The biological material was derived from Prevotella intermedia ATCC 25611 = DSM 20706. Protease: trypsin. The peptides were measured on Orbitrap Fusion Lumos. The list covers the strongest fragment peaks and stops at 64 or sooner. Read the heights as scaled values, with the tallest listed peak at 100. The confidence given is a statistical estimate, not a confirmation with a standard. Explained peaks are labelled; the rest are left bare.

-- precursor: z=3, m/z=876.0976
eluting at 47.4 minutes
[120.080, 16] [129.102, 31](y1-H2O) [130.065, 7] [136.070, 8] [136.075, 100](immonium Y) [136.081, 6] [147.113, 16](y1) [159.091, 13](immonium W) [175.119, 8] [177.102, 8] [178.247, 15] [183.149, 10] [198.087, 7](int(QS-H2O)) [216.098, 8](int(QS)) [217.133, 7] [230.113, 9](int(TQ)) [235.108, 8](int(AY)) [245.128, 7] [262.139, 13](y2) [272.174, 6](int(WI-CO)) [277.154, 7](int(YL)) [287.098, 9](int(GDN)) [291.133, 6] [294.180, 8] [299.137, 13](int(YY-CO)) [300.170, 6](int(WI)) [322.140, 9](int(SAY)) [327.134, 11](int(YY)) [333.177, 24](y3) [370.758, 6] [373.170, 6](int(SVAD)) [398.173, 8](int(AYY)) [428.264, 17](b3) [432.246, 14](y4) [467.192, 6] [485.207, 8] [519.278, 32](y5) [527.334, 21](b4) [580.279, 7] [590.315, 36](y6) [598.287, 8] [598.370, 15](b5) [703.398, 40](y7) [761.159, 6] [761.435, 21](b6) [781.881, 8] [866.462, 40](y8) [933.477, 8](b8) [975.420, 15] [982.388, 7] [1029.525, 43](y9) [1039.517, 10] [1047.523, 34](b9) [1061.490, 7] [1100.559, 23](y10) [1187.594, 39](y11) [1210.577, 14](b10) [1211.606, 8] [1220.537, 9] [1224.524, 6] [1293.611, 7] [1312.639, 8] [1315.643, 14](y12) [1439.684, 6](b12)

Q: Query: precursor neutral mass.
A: Result 2625.271 Da; calc: (m/z − 1.00728) × 3.

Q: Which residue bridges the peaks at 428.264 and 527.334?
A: Observed difference: 99.070. Matching residue: valine (V). Residue mass: 99.068.

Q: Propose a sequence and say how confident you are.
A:
#1 KWIVAYGDNYTQSAYYLASVADK, 0.99

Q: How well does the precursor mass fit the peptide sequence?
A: -1.6 ppm, based on a calculated m/z of 876.0990.

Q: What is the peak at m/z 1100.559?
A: The peak at m/z 1100.559 is the ion y10, which here means the last 10 residues (AYYLASVADK), charge 1+.

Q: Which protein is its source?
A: Signal peptide peptidase SppA (sppA, A0A2G8IBV3), residues 128 to 150.

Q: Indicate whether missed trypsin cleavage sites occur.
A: n = 1; after K1.